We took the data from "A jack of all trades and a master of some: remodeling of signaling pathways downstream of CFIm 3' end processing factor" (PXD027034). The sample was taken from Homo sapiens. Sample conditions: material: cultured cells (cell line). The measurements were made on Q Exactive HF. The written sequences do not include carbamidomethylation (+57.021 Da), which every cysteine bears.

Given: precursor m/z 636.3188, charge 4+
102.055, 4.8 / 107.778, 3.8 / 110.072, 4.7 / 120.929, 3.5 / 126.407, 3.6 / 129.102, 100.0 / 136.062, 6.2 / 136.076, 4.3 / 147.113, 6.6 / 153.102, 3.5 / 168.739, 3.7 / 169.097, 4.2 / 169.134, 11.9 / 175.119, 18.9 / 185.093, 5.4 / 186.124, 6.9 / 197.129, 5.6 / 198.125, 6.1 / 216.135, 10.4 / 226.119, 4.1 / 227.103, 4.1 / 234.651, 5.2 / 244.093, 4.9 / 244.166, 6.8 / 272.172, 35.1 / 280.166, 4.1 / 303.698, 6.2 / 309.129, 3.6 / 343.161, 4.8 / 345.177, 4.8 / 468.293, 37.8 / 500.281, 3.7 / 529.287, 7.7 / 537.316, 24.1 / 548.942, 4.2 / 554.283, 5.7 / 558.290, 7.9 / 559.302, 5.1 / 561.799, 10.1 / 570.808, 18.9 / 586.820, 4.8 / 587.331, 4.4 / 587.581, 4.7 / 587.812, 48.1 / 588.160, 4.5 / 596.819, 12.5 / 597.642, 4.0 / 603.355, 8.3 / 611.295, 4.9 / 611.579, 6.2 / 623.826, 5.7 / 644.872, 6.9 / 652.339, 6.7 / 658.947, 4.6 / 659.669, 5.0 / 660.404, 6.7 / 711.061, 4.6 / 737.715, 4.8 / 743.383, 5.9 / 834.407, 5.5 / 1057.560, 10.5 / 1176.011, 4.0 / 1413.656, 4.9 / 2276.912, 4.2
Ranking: no confident match
Observed mass: 2541.246 Da